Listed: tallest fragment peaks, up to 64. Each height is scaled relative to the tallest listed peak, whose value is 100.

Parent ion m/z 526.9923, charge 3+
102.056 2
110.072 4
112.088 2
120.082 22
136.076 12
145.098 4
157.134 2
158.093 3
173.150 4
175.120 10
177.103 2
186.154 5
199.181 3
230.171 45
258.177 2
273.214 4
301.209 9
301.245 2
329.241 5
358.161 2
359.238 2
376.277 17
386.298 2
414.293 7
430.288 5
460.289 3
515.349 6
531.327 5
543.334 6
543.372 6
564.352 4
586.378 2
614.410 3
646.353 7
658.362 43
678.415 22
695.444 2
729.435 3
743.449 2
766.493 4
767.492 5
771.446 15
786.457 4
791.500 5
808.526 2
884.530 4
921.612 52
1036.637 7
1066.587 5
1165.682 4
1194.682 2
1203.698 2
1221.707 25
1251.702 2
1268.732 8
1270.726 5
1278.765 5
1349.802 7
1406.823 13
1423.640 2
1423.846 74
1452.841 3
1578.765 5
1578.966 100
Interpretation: (tmt)-AIEDLIYRK(tmt) [confident]
Modified residues: a TMT 6/10/11-plex tag on the N-terminus and a TMT 6/10/11-plex tag on K9; Molecular formula: C67[13C]8H125N15[15N]2O19; Monoisotopic mass: 1577.9547 Da; Matched intensity: 58%; Bond coverage: 7 of 8; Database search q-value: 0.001; Protein: Acetate kinase (ackA, Q0K0Q9); Organism: Cupriavidus necator; Precursor neutral mass: 1577.955 Da; Residues whose order the peaks leave open: Y7-R8
Fragment matches:
ion	m/z
E immonium	102.056
R-NH3 immonium	112.088
Y immonium	136.076
tag ion	230.171
y2-NH3^2+	258.177
a1	273.214
b1	301.209
internal-IED	358.161
y1	376.277
a2	386.298
b2	414.293
b3	543.334
b4	658.362
y3-NH3	678.415
y3	695.444
a5	743.449
b5	771.446
y4-NH3	791.500
y4	808.526
b6	884.530
y5	921.612
y6	1036.637
y7	1165.682
b8	1203.698
y8	1278.765
precursor	1578.966

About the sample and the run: The sample derives from Cupriavidus necator H16. Proteins were subjected to digestion with trypsin. MS instrument: Q Exactive. Note that fragments of known charge are reported as if singly charged.